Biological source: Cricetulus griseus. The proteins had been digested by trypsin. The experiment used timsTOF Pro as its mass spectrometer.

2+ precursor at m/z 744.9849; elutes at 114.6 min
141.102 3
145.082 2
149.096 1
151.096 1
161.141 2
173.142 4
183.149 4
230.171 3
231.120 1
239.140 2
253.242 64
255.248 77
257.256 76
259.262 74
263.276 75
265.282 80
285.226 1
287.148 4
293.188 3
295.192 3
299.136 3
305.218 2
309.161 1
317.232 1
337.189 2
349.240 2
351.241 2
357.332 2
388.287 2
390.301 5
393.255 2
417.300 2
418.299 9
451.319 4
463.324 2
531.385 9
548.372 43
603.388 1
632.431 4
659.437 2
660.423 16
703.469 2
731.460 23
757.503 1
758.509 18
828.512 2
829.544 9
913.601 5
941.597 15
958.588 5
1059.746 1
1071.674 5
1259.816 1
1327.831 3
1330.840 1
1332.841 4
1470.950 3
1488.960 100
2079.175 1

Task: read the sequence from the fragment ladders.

Precursor: m/z 744.9849; charge: 2+; neutral mass: 1487.955 Da.

y series, C-terminal end first, starting from the mass of water plus a proton (19.018):
y1 451.319: +432.301 = K(+304.21)
y2 548.372: +97.053 = P
y4 758.509: +210.137 = a gap, perhaps L/I + P
y5 829.544: +71.035 = A
y6 958.588: +129.044 = E
y7 1071.674: +113.086 = L/I
Step from the last y ion to MH+: 417.29 = L/I with the terminal +304.21

b series, read from the N-terminus, starting from a proton (1.007):
b1 418.299: +417.292 = L/I with the terminal +304.21
b2 531.385: +113.086 = L/I
b3 660.423: +129.038 = E
b4 731.460: +71.037 = A
b5 828.512: +97.052 = P
b6 941.597: +113.085 = L/I
MH+ less water exceeds the last b ion by 529.35, corresponding to a gap, perhaps K(+304.21) + P

The assignment is (+304.21)-IIEAPIPK(+304.21), and calculation gives its mass as 1487.957 Da. The steps do not tell L from I, so the letters chosen there are not shown by the ladders.

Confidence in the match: very strong, 99%
Peak identities: 390.30: a1, 418.30: b1, 451.32: y1, 531.39: b2, 548.37: y2, 632.43: a3, 660.42: b3, 703.47: a4, 731.46: b4, 758.51: y4, 828.51: b5, 829.54: y5, 913.60: a6, 941.60: b6, 958.59: y6, 1071.67: y7, 1488.96: precursor